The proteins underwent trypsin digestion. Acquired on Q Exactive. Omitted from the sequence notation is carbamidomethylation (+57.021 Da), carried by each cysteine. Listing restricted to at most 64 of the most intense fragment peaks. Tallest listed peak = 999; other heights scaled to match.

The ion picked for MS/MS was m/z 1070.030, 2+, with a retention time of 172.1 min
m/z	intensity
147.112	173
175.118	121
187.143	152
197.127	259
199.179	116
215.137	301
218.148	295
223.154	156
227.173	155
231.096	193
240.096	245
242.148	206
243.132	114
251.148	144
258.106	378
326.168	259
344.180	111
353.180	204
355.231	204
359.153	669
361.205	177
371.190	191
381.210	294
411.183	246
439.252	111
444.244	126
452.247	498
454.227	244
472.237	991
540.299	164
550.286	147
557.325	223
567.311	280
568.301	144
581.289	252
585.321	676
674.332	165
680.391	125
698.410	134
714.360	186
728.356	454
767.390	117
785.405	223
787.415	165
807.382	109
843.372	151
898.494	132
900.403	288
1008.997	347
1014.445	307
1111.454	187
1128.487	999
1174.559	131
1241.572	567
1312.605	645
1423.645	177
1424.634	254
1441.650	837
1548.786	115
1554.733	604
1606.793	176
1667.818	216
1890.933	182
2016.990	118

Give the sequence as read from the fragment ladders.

The 2+ precursor at m/z 1070.030 corresponds to a neutral mass of 2138.045 Da.

With water plus a proton (19.018) as the starting point, the y ladder from the C-terminus reads:
y1 147.112: +128.094 = K
y2 218.148: +71.036 = A
y3 381.210: +163.062 = Y
y4 452.247: +71.037 = A
y5 581.289: +129.042 = E
y6 728.356: +147.067 = F
y8 900.403: +172.047 = a gap that fits D + G (order open)
y9 1014.445: +114.042 = N
y10 1128.487: +114.042 = N
y11 1241.572: +113.085 = L/I
y12 1312.605: +71.033 = A
y13 1441.650: +129.045 = E
y14 1554.733: +113.083 = L/I
y15 1667.818: +113.085 = L/I
What is left from the last y ion to MH+: 471.23 = an open gap

b ladder as read from the N-terminus, with a proton (1.007) as the base:
b2 215.137: +214.130 = a gap that fits L/I + T (order open)
b3 344.180: +129.043 = E
b4 472.237: +128.057 = Q
b5 585.321: +113.084 = L/I
b6 698.410: +113.089 = L/I

Together the steps give <gap 214.130>EQLLEALNN<gap 172.047>FEAYAK, with each open stretch written as its mass. Mass does not tell L from I, so L stands for either.

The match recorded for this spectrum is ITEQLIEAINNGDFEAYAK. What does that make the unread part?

IT accounts for the 214.130 gap (calc. 214.132).
GD accounts for the 172.047 gap (calc. 172.048).
Calculated mass 2138.053 Da; observed 2138.045 Da.

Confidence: almost certain
Ions assigned: 147.112 -> y1, 187.143 -> a2, 197.127 -> b2-H2O, 199.179 -> internal LI-CO, 215.137 -> b2, 218.148 -> y2, 227.173 -> internal LI, 231.096 -> internal TE, 240.096 -> internal EQ-H2O, 242.148 -> internal QL, 243.132 -> internal IE, 258.106 -> internal EQ, 326.168 -> b3-H2O, 344.180 -> b3, 353.180 -> internal EQL-H2O, 355.231 -> internal QLI, 359.153 -> internal TEQ, 371.190 -> internal EQL, 381.210 -> y3, 444.244 -> a4, 452.247 -> y4, 454.227 -> b4-H2O, 472.237 -> b4, 557.325 -> a5, 567.311 -> b5-H2O, 581.289 -> y5, 585.321 -> b5, 680.391 -> b6-H2O, 698.410 -> b6, 728.356 -> y6, 900.403 -> y8, 1014.445 -> y9, 1111.454 -> y10-NH3, 1128.487 -> y10, 1241.572 -> y11, 1312.605 -> y12, 1423.645 -> y13-H2O, 1424.634 -> y13-NH3, 1441.650 -> y13, 1554.733 -> y14, 1667.818 -> y15